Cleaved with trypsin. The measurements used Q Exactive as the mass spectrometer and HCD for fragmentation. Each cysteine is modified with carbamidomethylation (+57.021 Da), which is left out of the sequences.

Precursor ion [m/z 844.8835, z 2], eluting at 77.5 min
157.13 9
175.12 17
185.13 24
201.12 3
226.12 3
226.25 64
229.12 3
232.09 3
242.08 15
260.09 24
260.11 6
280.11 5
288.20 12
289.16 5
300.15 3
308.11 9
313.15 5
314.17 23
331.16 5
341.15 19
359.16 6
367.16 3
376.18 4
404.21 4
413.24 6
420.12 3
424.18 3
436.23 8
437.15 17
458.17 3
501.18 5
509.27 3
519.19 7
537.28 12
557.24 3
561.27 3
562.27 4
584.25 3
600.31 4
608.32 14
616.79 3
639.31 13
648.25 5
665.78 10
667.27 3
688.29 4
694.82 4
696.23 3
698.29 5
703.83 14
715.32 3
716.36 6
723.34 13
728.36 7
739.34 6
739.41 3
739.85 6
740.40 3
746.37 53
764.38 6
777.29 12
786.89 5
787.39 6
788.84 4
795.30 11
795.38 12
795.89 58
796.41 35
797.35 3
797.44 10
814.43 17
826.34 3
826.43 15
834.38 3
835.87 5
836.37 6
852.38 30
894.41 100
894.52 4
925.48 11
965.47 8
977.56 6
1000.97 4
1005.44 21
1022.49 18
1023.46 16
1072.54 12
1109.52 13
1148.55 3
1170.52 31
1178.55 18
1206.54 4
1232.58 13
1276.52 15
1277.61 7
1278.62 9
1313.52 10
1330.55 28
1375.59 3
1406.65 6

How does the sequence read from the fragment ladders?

Precursor at m/z 844.8835 and 2+, hence neutral mass 1687.752 Da.

From the C-terminus, the y series, with water plus one proton (19.018) as its origin:
y1 175.12: +156.10 = R
y2 289.16: +114.04 = N
y3 436.23: +147.07 = F
y4 537.28: +101.05 = T
y5 608.32: +71.04 = A
y6 723.34: +115.02 = D
y7 852.38: +129.04 = E
y8 965.47: +113.09 = L/I
y9 1022.49: +57.02 = G
y10 1109.52: +87.03 = S
y11 1276.52: +167.00 = S(+79.97)
y12 1375.59: +99.07 = V
From: last y ion; to: whole peptide (MH+); difference: 313.17 = an unresolved gap

b ions in order from the N-terminus, measured from a proton (1.007):
b2 185.13: +184.12 = a gap that could be A + L/I
b3 314.17: +129.04 = E
b4 413.24: +99.07 = V
b(n) 667.27: +254.03 = an unresolved gap

Reading, N- to C-terminus: {184.12}EVS[Phospho]SGLEDATFNR (unresolved stretches are given as masses). L = Leu or Ile.

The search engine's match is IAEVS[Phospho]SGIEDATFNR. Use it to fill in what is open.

Gap 184.12 -> IA (184.121)
Its calculated mass is 1687.745 Da, and the precursor gives 1687.752.

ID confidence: confident
Labelled peaks:
  157.13 a2
  175.12 y1
  185.13 b2
  289.16 y2
  300.15 AEV internal
  314.17 b3
  413.24 b4
  436.23 y3
  537.28 y4
  608.32 y5
  639.31 y12-H3PO4 2+
  667.27 b6
  688.29 y12 2+
  703.83 y13-H3PO4 2+
  723.34 y6
  739.34 y14-H3PO4 2+
  739.85 y14-H3PO4 2+ M+1
  795.89 p-H3PO4 2+
  834.38 y7-H2O
  835.87 p-H2O 2+
  836.37 p-NH3 2+
  852.38 y7
  965.47 y8
  1022.49 y9
  1109.52 y10
  1178.55 y11-H3PO4
  1276.52 y11
  1277.61 y12-H3PO4
  1278.62 y12-H3PO4 M+1
  1375.59 y12
  1406.65 y13-H3PO4